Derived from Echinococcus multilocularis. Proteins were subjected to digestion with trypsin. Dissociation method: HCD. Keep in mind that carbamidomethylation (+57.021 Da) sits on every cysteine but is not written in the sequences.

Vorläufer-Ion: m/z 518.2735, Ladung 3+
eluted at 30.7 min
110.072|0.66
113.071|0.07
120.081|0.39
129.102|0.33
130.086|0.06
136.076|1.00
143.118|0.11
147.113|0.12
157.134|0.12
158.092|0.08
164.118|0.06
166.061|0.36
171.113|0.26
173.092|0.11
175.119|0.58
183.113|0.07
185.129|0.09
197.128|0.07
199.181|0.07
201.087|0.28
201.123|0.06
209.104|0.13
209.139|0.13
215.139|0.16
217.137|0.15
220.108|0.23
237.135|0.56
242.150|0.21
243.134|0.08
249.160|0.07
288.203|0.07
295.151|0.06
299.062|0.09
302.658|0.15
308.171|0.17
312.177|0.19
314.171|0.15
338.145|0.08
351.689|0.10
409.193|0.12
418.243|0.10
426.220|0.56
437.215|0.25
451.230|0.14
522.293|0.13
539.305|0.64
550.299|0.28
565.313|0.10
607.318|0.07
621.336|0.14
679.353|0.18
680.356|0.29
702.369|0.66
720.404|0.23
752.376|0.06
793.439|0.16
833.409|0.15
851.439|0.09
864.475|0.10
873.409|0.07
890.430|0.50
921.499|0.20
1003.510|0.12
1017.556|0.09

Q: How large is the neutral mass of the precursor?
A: Neutral mass = 3 × (m/z − 1.00728) = 1551.799 Da.

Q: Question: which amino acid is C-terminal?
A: Arginine, i.e. R.

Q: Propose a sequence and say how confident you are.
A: VHAELLGMYLNHR
Reliability: very strong
Other contenders: n/a

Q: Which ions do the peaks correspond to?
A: imm H (110.07) | imm Y (136.08) | y1-NH3 (158.09) | internal-AE-CO (173.09) | y1 (175.12) | internal-AE (201.09) | internal-HA (209.10) | a2 (209.14) | internal-EL-CO (215.14) | b2 (237.14) | internal-EL (243.13) | y2-NH3 (295.15) | b3 (308.17) | y2 (312.18) | internal-AEL (314.17) | internal-HAE (338.15) | y5^2+ (351.69) | y3-NH3 (409.19) | y3 (426.22) | b4 (437.22) | internal-HAEL (451.23) | y4 (539.31) | b5 (550.30) | y5 (702.37) | b7 (720.40) | y6 (833.41) | b8 (851.44) | y7-NH3 (873.41) | y7 (890.43) | y8 (1003.51)
Likely co-fragmented peptide: LGALNFSGVR [z=2] - b2 (171.11) | b3 (242.15) | y4 (418.24) | y5 (565.31) | y6 (679.35)